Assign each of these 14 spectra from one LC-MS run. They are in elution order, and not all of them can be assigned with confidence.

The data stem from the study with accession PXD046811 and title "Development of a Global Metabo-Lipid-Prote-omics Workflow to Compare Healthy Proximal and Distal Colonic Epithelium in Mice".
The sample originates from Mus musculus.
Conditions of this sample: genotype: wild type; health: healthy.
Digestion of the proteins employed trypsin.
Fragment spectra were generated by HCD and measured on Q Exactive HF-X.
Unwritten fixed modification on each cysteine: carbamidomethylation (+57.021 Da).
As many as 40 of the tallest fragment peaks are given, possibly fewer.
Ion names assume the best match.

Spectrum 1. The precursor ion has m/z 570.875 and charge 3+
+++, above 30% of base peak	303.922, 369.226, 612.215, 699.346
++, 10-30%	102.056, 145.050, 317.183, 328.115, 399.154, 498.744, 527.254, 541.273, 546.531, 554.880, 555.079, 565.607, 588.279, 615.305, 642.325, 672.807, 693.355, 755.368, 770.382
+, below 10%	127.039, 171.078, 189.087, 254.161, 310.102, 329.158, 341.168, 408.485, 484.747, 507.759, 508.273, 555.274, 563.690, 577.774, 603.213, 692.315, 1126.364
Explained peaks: a1 102.056; a2 189.087; b3-H2O 328.115; b4-H2O 399.154; y8 2+ 563.690; y9-H2O 2+ 603.213; y9 2+ 612.215; y8 1126.364
Putative peptide: ESEAAPSSCCCHCR [0.60]
Neutral mass: 1709.603 Da

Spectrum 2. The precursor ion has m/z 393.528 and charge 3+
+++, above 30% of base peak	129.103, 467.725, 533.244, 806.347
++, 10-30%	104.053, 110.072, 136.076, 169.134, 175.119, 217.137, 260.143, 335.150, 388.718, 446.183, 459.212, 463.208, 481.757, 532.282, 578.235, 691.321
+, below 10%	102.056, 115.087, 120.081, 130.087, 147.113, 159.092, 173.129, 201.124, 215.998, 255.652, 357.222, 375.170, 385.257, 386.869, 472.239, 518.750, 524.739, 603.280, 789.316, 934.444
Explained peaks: imm(M) 104.053; y1 175.119; a2 217.137; internal MK 260.143; y2 335.150; internal MKD 375.170; y3-NH3 446.183; y7-NH3 2+ 459.212; y3 463.208; y7 2+ 467.725; internal KDLD 472.239; y8 2+ 533.244; y4 578.235; y5 691.321; y6-NH3 789.316; y6 806.347; y7 934.444
Putative peptide: IMKDLDQCR [0.99]
Backbone bonds with an ion: 8 of 8
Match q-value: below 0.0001
Species: Mus musculus
Neutral mass: 1177.562 Da

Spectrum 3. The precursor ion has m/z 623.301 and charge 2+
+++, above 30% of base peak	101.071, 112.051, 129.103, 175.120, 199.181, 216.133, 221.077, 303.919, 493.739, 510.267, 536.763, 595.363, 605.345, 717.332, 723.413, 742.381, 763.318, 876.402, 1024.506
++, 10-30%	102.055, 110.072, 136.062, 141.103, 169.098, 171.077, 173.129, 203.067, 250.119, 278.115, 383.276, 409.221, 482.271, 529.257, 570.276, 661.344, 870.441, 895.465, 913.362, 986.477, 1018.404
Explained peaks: imm(Q) 101.071; imm(E) 102.055; b2-H2O 171.077; y1 175.120; y9 2+ 493.739; b6 529.257; y6 717.332; y9 986.477
Putative peptide: TSAPATPEMQGR [0.90]
Backbone bonds with an ion: 3 of 11
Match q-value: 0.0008
Species: Mus musculus
Neutral mass: 1244.587 Da

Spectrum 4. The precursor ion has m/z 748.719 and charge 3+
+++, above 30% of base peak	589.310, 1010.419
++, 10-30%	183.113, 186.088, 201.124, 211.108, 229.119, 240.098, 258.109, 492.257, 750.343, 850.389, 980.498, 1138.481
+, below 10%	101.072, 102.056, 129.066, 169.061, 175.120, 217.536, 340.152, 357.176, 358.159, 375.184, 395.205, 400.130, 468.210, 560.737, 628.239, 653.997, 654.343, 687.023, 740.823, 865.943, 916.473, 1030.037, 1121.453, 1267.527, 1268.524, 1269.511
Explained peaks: imm(Q) 101.072; imm(E) 102.056; b2-NH3 169.061; b2 186.088; b5-H2O 395.205; b12-H2O 2+ 589.310; y20 3+ 687.023; y16 2+ 865.943; y17 2+ 916.473; y19 2+ 980.498; y20 2+ 1030.037
Putative peptide: GQVGATGNEKRPESQGSAPVFK [0.60]
Neutral mass: 2243.135 Da
Probably co-isolated: EVEQCTCPPGYR, 2+, precursor 748.32. Ions: y1 175.120; b2 229.119; b3 358.159; y4 492.257; y7 850.389; y8 1010.419; y9 1138.481; y10 1267.527

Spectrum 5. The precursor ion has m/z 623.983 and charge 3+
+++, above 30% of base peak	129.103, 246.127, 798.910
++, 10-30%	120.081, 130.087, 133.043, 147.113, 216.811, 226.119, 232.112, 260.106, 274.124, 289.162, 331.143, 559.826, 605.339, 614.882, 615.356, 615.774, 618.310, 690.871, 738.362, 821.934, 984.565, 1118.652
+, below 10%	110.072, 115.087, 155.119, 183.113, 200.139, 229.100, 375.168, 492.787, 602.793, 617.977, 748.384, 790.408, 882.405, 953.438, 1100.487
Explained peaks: imm(H) 110.072; imm(F) 120.081; y1-H2O 129.103; y1-NH3 130.087; a1 133.043; y1 147.113; internal PQ 226.119; a2 246.127; b2 274.124; b3 375.168; y8 2+ 492.787; y10 2+ 605.339; p-H2O 3+ 617.977; p-NH3 3+ 618.310; y12 2+ 690.871; y13 2+ 748.384; y14-NH3 2+ 790.408; y14 2+ 798.910; y8 984.565
Putative peptide: CLTDGNPQPHFTINKK [0.90]
Backbone bonds with an ion: 6 of 15
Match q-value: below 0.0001
Species: Mus musculus
Neutral mass: 1868.927 Da

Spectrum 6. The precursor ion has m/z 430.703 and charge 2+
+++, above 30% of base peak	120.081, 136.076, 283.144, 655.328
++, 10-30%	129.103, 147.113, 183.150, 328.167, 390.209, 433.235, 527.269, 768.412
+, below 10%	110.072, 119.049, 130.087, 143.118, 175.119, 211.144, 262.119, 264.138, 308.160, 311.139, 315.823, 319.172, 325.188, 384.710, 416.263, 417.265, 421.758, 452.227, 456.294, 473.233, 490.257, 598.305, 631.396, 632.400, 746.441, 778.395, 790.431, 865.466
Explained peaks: imm(F) 120.081; y1-H2O 129.103; y1-NH3 130.087; imm(Y) 136.076; y1 147.113
Putative peptide: GNYMTFK [0.60]
Neutral mass: 859.391 Da
Probably co-isolated: YFNPIGAHASGR, 3+, precursor 430.55. Ions: y1 175.119; b2 311.139; y3 319.172; y4 390.209; y5 527.269; y6 598.305; y7 655.328; y8 768.412; y9 865.466

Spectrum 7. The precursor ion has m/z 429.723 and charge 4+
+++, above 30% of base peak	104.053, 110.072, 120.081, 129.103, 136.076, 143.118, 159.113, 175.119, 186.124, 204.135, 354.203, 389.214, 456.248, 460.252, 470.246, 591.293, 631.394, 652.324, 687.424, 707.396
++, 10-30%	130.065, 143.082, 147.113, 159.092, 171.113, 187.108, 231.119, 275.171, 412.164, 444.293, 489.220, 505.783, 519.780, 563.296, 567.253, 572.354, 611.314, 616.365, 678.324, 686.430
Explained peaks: imm(M) 104.053; imm(H) 110.072; y1-H2O 129.103; imm(Y) 136.076; y1 147.113; imm(W) 159.092; y2-H2O 186.124; y2-NH3 187.108; y2 204.135; y3 275.171; y4 389.214; y5 460.252; b8 2+ 470.246; b9 2+ 519.780; b10 2+ 563.296; y6 591.293; y7 678.324
Putative peptide: LKHYGPGWVSMANAGK [0.99]
Backbone bonds with an ion: 8 of 15
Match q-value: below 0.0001
Species: Mus musculus
Neutral mass: 1714.863 Da

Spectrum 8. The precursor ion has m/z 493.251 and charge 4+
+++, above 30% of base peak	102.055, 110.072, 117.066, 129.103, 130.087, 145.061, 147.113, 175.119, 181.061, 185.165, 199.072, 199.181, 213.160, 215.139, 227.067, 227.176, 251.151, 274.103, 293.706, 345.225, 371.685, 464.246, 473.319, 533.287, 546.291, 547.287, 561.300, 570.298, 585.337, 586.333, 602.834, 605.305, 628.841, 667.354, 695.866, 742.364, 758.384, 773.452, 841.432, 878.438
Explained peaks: a1 102.055; imm(H) 110.072; y1 175.119; b2-H2O 227.067; y3 345.225; y15 3+ 533.287; y5 547.287; y11 2+ 628.841; y8 878.438
Putative peptide: EDQGGNIHLKPSFSDGLR [0.90]
Backbone bonds with an ion: 6 of 17
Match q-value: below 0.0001
Species: Mus musculus
Neutral mass: 1968.975 Da

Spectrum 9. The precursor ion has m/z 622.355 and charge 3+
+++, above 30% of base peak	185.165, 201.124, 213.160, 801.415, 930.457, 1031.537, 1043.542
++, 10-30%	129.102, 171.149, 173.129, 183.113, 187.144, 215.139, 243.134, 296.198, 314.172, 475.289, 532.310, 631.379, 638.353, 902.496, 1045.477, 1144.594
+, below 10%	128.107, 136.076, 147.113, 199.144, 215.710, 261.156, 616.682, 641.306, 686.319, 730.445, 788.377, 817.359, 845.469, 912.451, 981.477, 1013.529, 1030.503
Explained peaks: y1-H2O 129.102; y1 147.113; y2 261.156; p-NH3 3+ 616.682; y5 631.379
Putative peptide: KGLEELLIGGSHLKENK [0.60]
Neutral mass: 1864.043 Da
Probably co-isolated: VTIEYYSQLK, 2+, precursor 622.33. Ions: b2 201.124; y4 475.289; y5 638.353; y6 801.415; y7 930.457; y8 1043.542; y9 1144.594

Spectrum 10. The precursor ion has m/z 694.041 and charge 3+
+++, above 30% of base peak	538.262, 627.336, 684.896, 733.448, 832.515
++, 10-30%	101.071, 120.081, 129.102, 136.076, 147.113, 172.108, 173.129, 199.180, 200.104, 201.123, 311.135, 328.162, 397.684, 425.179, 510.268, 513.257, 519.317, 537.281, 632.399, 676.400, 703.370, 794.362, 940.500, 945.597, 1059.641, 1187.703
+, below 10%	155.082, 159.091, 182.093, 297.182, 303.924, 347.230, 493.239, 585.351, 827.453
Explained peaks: imm(F) 120.081; y1-H2O 129.102; y1 147.113; a2 173.129; b2 201.123; y16 3+ 627.336; y14 2+ 827.453; y16 2+ 940.500
Putative peptide: SLPEETVDLIVHHTSFKK [0.60]
Neutral mass: 2079.101 Da
Probably co-isolated: QAQNIVTLATSIK, 2+, precursor 693.90. Ions: b2 200.104; b3 328.162; y3 347.230; y5 519.317; y6 632.399; y7 733.448; y8 832.515; y9 945.597; y10 1059.641; y11 1187.703

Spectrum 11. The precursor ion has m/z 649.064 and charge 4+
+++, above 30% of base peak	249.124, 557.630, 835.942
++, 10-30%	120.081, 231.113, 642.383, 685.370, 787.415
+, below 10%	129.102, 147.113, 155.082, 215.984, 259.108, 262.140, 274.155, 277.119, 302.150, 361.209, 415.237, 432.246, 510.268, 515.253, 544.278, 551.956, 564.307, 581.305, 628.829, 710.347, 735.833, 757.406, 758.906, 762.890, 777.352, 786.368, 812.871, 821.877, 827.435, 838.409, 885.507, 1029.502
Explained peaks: imm(F) 120.081; y4 510.268; y5 581.305; y6 710.347; b12 2+ 735.833; b13-H2O 2+ 777.352; b13 2+ 786.368; b14-H2O 2+ 812.871; b14 2+ 821.877; y7 838.409
Putative peptide: ERESPYDHQSLQTALQEAFTSR [0.90]
Backbone bonds with an ion: 7 of 21
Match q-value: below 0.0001
Species: Mus musculus
Neutral mass: 2592.227 Da
Probably co-isolated: EFPGFLENQKDPLAVDK, 3+, precursor 649.67. Ions: y1 147.113; y2 262.140; b2 277.119; y3 361.209; y4 432.246; y6 642.383; y7 757.406; y8 885.507

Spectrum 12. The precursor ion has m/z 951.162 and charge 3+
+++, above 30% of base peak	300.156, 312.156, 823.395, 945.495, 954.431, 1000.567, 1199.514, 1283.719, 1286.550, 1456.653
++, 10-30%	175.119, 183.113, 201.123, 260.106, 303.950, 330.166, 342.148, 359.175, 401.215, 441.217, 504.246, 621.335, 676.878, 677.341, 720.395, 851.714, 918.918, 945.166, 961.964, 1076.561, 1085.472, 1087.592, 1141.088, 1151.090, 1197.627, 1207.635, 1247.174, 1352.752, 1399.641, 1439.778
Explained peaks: y1 175.119; b2 260.106; b3-NH3 342.148; b3 359.175; y3 401.215; b4-NH3 441.217; y11 2+ 676.878; y12 2+ 720.395; p-H2O 3+ 945.166; p-NH3 3+ 945.495; y18 2+ 1076.561; y19 2+ 1141.088; y20 2+ 1197.627; y21 2+ 1247.174; y11 1352.752; y12 1439.778
Putative peptide: QMVVLEDELQNISPEELKLELPER [0.90]
Backbone bonds with an ion: 9 of 23
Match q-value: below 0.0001
Species: Mus musculus
Neutral mass: 2850.464 Da

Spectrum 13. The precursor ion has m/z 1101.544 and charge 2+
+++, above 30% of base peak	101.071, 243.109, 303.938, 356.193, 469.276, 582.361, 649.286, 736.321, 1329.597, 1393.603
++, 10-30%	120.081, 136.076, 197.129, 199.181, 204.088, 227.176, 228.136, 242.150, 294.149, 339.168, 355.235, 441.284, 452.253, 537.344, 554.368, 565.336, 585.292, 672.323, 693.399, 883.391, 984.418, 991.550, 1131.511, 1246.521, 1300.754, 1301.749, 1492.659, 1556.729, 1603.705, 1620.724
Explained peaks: imm(Q) 101.071; imm(F) 120.081; a2 199.181; b2 227.176; internal NI 228.136; internal LQ 242.150; internal QN 243.109; y2 294.149; b3 355.235; internal LQN 356.193; a4 441.284; b4-NH3 452.253; b4 469.276; a5 554.368; b5-NH3 565.336; b5 582.361; y5-CH4SO 585.292; y5 649.286; y6-CH4SO 672.323; b6-NH3 693.399; y6 736.321; y7 883.391; y8 984.418; y9 1131.511; y10 1246.521; y11-CH4SO 1329.597; y11 1393.603; y12 1492.659; y13-CH4SO 1556.729; y13-NH3 1603.705; y13 1620.724
Putative peptide: ILQNIQVFDFTFSPEEM[Oxidation]K [0.99]
Backbone bonds with an ion: 13 of 17
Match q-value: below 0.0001
Species: Mus musculus
Neutral mass: 2201.073 Da

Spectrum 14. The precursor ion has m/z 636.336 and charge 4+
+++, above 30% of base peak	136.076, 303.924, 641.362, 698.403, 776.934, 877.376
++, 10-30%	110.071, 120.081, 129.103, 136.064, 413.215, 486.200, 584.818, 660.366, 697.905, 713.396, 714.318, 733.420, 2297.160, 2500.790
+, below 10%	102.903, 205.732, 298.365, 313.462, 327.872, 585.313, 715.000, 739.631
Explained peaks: imm(H) 110.071; y1-H2O 129.103; imm(Y) 136.076; y3 413.215; internal PCVE 486.200; y9 2+ 584.818; y10 2+ 641.362; y11 2+ 697.905; y11 2+ isotope 698.403; b6 714.318; y12 2+ 733.420; y13 2+ 776.934; b7 877.376
Putative peptide: LPCVEDYLSAILNRVCLLHEK [0.90]
Backbone bonds with an ion: 8 of 20
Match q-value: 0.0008
Species: Mus musculus
Neutral mass: 2541.315 Da